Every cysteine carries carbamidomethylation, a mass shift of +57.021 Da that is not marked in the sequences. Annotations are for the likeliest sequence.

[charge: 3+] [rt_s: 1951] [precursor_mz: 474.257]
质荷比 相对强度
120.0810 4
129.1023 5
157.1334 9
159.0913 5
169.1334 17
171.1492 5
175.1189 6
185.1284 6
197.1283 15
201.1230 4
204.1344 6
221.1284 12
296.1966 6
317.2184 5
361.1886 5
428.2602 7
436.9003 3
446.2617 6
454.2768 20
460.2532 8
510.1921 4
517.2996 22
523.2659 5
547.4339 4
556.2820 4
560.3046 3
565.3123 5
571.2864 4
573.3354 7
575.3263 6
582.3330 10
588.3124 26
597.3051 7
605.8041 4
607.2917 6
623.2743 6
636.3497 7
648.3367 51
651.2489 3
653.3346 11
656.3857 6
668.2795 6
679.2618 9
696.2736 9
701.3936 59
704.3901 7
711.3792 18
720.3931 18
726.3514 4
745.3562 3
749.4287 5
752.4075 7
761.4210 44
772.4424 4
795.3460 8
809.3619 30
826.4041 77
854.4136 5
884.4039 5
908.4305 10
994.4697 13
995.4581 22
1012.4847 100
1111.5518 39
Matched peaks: 204.1344 [y2], 317.2184 [y3], 454.2768 [y4], 582.3330 [y5], 711.3792 [y6], 826.4041 [y7], 1012.4847 [y8], 1111.5518 [y9], 556.2820 [y9(2+)], 129.1023 [y1-H2O], 565.3123 [y5-NH3], 994.4697 [y8-H2O], 995.4581 [y8-NH3], 597.3051 [y10-NH3(2+)], 296.1966 [int PVV], 510.1921 [int DEQH], 159.0913 [Imm-W]
Candidate: IPVVWDEQHIGK (very strong)
Mods: none
Monoisotopic mass: 1419.7510 Da
Share of listed intensity explained: 40%
From protein: Isopropylmalate dehydrogenase-like domain-containing protein (CHLRE_02g143250v5, A0A2K3E3Z0)
Order not shown by the fragments: I1-V3, G11-K12

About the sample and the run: The sample under study is from Chlamydomonas reinhardtii. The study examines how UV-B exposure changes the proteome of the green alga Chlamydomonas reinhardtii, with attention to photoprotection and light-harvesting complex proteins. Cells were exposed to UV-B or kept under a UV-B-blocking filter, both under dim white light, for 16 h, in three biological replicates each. Experimental condition: material: cells, membrane-enriched pellet; treatment: control (UV-B blocked); time: 16 h; medium: High Salt Medium. The digesting enzyme was trypsin. Analysis was carried out on Q Exactive HF.